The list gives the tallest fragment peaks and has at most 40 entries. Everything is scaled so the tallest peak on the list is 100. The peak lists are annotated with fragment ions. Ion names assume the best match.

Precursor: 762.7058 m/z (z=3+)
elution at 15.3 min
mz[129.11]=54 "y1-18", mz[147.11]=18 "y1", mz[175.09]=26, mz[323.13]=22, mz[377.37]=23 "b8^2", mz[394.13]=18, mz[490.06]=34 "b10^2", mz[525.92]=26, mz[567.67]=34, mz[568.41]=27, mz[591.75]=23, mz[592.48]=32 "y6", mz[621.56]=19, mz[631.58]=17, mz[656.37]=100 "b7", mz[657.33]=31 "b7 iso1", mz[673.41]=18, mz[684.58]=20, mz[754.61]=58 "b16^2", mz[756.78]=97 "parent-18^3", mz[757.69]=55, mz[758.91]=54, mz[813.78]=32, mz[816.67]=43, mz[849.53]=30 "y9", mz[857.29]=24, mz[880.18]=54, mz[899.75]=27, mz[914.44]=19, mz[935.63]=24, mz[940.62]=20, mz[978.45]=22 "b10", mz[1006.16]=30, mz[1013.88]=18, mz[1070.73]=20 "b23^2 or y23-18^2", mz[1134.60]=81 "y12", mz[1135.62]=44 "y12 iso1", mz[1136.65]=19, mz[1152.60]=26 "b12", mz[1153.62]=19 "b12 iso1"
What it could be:
* KGEQGGVPPQACPSTAGETTSGVK: fairly high, 90%
Error: -0.1 ppm; Explained intensity: 51%; Precursor neutral mass: 2285.096 Da; Residues the ladder does not order: K1-V7, P9-Q10, A11-C12, P13-T15, G17-E18, T19-V23

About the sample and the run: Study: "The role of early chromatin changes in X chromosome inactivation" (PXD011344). The sample comes from Mus musculus. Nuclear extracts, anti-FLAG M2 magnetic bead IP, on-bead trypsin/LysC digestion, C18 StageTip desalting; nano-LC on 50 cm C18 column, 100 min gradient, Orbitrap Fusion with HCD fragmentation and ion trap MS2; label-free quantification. Conditions of this sample: strain: TX1072 female embryonic stem cell line or derived clone; material: embryonic stem cell nuclear extract; extract: anti-FLAG immunoprecipitation, on-bead digest. Protease: trypsin. Fragmentation: HCD; instrument: Orbitrap Fusion. Expect fragment mass errors of up to 0.5 m/z.